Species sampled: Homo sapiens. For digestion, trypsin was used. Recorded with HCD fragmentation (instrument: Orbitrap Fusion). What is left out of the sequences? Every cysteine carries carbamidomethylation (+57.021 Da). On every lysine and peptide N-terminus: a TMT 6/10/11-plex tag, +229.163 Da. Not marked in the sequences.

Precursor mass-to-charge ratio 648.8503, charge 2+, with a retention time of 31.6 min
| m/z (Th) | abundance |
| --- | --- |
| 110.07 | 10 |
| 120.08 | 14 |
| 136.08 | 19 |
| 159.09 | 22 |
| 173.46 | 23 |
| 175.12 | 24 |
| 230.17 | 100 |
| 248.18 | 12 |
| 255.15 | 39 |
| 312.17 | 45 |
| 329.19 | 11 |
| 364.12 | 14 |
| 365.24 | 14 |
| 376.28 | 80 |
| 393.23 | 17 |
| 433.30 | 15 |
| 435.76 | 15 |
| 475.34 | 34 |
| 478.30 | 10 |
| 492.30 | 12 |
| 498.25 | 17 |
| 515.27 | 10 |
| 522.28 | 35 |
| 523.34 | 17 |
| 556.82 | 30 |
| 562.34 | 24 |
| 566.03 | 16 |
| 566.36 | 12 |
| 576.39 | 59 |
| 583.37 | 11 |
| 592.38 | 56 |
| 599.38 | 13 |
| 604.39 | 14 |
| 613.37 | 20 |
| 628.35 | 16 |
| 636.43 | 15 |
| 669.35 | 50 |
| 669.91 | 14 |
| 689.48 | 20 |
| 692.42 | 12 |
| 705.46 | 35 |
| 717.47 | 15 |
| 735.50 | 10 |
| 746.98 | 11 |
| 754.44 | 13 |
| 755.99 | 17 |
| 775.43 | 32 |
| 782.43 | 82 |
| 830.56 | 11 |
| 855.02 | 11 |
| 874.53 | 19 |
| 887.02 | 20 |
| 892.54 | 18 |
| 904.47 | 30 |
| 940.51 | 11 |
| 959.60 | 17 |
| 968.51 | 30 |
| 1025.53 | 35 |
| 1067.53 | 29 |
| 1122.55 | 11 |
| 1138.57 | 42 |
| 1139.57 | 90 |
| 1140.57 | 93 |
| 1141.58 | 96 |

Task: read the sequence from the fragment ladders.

The precursor appears at m/z 648.8503 with charge 2+; its neutral mass is 1295.686 Da.

y series, reading in from the C-terminus, initial value water plus a proton (19.018):
y1 175.12: +156.10 = R
y3 329.19: +154.07 = possibly G + P
y4 515.27: +186.08 = W
y6 775.43: +260.16 = possibly F + L/I
y7 904.47: +129.04 = E
What remains between the final y ion and the whole peptide (MH+)? 392.22 = Y with the terminal +229.16

b series from the N-terminal end, starting value H+ (1.007):
b1 393.23: +392.22 = Y with the terminal +229.16
b2 522.28: +129.05 = E
b3 669.35: +147.07 = F
b4 782.43: +113.08 = L/I
b5 968.51: +186.08 = W
b6 1025.53: +57.02 = G
Going from the last b ion to the whole peptide (MH+ minus water): 253.15 = possibly P + R

The complement of y 175.12 lies 97.05 from b 1025.53: P

Answer: the peptide is YEFLWGPR, with calculated mass 1295.687 Da. Note that the steps do not separate L from I.

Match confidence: secure
Peak annotations:
- 120.08: immonium F
- 136.08: immonium Y
- 159.09: immonium W
- 175.12: y1
- 230.17: cleaved tag
- 255.15: y2-NH3
- 312.17: y3-NH3
- 329.19: y3
- 365.24: a1
- 393.23: b1
- 498.25: y4-NH3
- 515.27: y4
- 522.28: b2
- 669.35: b3
- 754.44: a4
- 775.43: y6
- 782.43: b4
- 904.47: y7
- 940.51: a5
- 968.51: b5
- 1025.53: b6